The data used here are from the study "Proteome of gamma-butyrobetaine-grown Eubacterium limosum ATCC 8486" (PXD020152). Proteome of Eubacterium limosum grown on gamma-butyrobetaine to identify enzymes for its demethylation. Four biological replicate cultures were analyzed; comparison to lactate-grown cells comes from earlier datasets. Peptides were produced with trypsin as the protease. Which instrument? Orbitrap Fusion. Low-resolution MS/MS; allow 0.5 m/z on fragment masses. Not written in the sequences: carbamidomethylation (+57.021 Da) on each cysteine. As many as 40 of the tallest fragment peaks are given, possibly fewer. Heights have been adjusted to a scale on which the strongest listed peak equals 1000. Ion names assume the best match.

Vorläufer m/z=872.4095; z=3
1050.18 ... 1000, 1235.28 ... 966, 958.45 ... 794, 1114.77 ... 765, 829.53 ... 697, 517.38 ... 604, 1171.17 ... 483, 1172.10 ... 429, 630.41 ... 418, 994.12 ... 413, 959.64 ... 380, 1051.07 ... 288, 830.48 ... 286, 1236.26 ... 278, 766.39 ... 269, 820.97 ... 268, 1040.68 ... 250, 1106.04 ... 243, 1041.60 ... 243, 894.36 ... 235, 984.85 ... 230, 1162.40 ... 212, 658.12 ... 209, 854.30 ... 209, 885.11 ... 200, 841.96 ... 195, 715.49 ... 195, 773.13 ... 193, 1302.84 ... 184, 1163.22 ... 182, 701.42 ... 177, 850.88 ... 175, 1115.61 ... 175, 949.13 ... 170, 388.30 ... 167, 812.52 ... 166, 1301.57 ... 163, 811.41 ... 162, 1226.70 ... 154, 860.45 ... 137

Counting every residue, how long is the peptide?
23 amino acid residues.

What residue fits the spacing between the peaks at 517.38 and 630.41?
gap=113.03; residue=leucine or isoleucine (L/I); residue mass=113.08

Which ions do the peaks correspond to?
| m/z | ion |
|---|---|
| 388.30 | y3+ |
| 517.38 | y4+ |
| 630.41 | y5+ |
| 701.42 | y6+ |
| 829.53 | y7+ |
| 958.45 | y8+ |
| 1301.57 | y11+ |
| 766.39 | b7+ |
| 658.12 | b12++ |
| 715.49 | b13++ |
| 773.13 | b14++ |
| 894.36 | b16++ |
| 1050.18 | b19++ |
| 1114.77 | b20++ |
| 1171.17 | b21++ |
| 1235.28 | b22++ |
| 811.41 | y7-H2O+ |
| 812.52 | y7-NH3+ |
| 885.11 | b16-H2O++ |
| 949.13 | b17-H2O++ |
| 830.48 | y7+ isotope |
| 959.64 | y8+ isotope |

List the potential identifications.
LTHDEGLSDAQM[Oxidation]DDIEQALEIQK (99%)

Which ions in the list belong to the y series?
y3, y4, y5, y6, y7, y8 and y11.

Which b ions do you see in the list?
b7, b12, b13, b14, b16, b19, b20, b21 and b22.

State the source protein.
SipW-dependent-type signal peptide-containing protein (B2M23_09165, A0AAC9QU49), residues 83 to 105 (shared; other genes: 1).

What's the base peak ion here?
The signal at m/z 1050.18 is annotated b19++: the first 19 residues (LTHDEGLSDAQMDDIEQAL), charge 2+.